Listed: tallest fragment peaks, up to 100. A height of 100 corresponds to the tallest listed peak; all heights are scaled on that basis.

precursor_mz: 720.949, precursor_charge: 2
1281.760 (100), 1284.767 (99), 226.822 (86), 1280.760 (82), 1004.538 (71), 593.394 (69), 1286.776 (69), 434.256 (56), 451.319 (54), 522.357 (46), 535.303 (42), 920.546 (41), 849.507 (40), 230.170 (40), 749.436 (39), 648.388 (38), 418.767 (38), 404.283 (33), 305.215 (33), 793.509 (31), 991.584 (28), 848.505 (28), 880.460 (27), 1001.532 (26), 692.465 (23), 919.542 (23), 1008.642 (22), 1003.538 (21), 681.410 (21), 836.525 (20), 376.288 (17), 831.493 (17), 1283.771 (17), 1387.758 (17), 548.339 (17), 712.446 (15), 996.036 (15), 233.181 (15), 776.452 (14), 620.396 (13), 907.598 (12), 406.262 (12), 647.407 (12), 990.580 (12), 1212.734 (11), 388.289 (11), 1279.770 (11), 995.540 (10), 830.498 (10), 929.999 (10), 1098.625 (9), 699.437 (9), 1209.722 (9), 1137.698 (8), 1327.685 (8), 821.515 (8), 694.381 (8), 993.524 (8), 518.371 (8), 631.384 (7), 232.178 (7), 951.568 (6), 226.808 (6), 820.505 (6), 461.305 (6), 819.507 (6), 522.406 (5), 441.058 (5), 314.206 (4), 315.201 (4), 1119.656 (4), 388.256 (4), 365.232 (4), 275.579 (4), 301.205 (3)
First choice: (tmtpro)-ETITVAAK(tmtpro) (prob. 0.99)
Modifications: a TMTpro tag on the N-terminus and a TMTpro tag on K8
Formula: C52[13C]14H115N11[15N]4O19
Explained intensity: 31%
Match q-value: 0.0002
Protein's organism: Bdellovibrio bacteriovorus
Neutral mass: 1439.883 Da
Stretches of unproven order: none
Fragment ions: 305.215 whole tag; 314.206 int ITV; 388.256 y5-H2O++; 406.262 a1; 434.256 b1; 451.319 y1; 522.357 y2; 535.303 b2; 593.394 y3; 620.396 a3; 648.388 b3; 692.465 y4; 749.436 b4; 793.509 y5; 820.505 a5; 830.498 b5-H2O; 848.505 b5; 919.542 b6; 990.580 b7

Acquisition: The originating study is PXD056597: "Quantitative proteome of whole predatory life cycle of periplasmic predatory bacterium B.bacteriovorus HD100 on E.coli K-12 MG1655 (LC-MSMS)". Sample species: Bdellovibrio bacteriovorus HD100. Experimental condition: strain: HD100 and K-12 MG1655; material: cell pellet; genotype: wild type; medium: Ca/HEPES buffer. For digestion, trypsin was used. The mass spectrometer was Orbitrap Fusion Lumos.